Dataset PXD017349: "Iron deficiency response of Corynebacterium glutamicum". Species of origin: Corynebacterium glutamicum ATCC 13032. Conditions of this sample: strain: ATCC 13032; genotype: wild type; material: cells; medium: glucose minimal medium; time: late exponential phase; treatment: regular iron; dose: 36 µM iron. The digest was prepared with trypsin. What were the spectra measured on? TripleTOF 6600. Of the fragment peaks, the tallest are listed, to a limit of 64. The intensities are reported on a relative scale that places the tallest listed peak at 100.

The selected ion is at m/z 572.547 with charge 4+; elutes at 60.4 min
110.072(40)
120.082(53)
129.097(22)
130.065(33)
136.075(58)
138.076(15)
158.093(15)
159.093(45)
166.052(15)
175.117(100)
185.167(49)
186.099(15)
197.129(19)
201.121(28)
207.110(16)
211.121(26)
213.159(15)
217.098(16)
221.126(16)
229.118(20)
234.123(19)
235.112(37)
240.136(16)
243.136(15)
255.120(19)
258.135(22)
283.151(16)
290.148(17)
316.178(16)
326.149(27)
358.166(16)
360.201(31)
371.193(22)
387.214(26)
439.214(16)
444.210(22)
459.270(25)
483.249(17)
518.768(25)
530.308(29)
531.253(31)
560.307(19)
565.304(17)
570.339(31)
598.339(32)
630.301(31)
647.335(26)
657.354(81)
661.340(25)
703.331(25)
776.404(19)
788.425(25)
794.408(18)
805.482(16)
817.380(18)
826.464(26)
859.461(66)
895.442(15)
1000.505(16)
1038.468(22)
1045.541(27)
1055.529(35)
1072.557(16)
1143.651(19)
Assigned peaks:
y5: 560.307
y6: 657.354
y7: 794.408
b4²⁺: 283.151
y4-NH3: 444.210
y7-H2O: 776.404
b5-NH3: 647.335
a2: 234.123
imm(H): 110.072
imm(F): 120.082
Match: NFFRVPM(+15.99)VNGTITHPVQGEK [0.60]
Observed mass: 2286.159 Da
Likely co-fragmented peptide: ARLWAIDNDMAVGQR, charge 3, m/z 572.63; its peaks: y3 360.201, y4 459.270, y5 530.308, y6 661.340, b9 1055.529